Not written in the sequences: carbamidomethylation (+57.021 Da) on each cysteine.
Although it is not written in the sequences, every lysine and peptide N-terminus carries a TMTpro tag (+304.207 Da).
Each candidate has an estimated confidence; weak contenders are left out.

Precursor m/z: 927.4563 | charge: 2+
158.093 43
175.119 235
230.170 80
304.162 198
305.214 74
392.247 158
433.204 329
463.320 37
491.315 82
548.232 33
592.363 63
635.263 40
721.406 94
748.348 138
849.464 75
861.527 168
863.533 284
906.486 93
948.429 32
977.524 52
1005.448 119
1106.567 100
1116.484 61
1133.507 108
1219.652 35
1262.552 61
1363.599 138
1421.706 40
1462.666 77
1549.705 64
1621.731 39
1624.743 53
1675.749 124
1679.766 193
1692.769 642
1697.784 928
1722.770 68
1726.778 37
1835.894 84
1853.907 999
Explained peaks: {"158.093": "y(1)-NH3", "175.119": "y(1)", "304.162": "y(2)", "305.214": "cleaved tag", "392.247": "b(1)", "433.204": "y(3)", "463.320": "a(2)", "491.315": "b(2)", "548.232": "y(4)", "592.363": "b(3)", "635.263": "y(5)", "721.406": "b(4)", "748.348": "y(6)", "849.464": "b(5)", "906.486": "b(6)", "948.429": "y(8)", "977.524": "b(7)", "1005.448": "y(9)", "1106.567": "b(8)", "1116.484": "y(10)-NH3", "1133.507": "y(10)", "1219.652": "b(9)", "1262.552": "y(11)", "1363.599": "y(12)", "1421.706": "b(11)", "1462.666": "y(13)", "1853.907": "parent"}
Suggested sequence: SVTEQGAELSN(deam)EER
P(correct): 99%
Runners-up: none found
Modified residues: deamidation on N11 | Chemical formula: C69[13C]7H125N19[15N]2O32 | Calculated mass: 1852.8975 Da | Precursor error: +0.3 ppm | Protein: 14-3-3 protein zeta/delta (YWHAZ, P63104) | Location: 28-41 | Organism: Homo sapiens

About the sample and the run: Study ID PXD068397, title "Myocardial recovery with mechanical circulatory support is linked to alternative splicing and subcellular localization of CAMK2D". The sample originates from Homo sapiens. The protease here was trypsin. Acquisition was done on Q Exactive HF-X. The peak lists were processed by MaxQuant, which moves fragments of known charge to their 1+ m/z.